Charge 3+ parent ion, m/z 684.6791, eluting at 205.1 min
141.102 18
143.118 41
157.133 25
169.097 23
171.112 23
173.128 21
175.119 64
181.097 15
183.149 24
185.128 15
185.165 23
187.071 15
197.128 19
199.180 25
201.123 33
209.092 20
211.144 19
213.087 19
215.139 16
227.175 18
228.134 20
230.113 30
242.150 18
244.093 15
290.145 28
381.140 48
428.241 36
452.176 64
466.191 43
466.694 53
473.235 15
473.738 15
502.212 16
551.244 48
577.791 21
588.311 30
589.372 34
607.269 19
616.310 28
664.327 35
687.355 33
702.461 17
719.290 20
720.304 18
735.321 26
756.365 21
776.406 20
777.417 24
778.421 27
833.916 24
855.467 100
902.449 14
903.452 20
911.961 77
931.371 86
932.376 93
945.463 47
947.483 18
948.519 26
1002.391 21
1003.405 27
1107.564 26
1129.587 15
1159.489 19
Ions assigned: 175.119 y1, 213.087 b2-NH3, 230.113 b2, 473.235 y8^2, 473.738 y8^2 13C, 607.269 y5, 735.321 y6, 833.916 y15^2, 903.452 y17-NH3^2, 911.961 y17^2, 945.463 y8, 1107.564 b11, 1129.587 y10
Sequences that fit:
- TQGVDLSSLLAPIQSSEER and a sodium ion in place of a proton (+21.982 Da), position not fixed by the fragments	about even, 40%
- something else	about even, 60%
Precursor neutral mass: 2051.015 Da

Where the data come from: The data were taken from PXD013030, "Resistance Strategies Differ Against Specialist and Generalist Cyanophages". Sample conditions: organism: Synechococcus; treatment: cyanophage infection. Peptides were produced with trypsin as the protease. Run on Q Exactive, fragmented with HCD.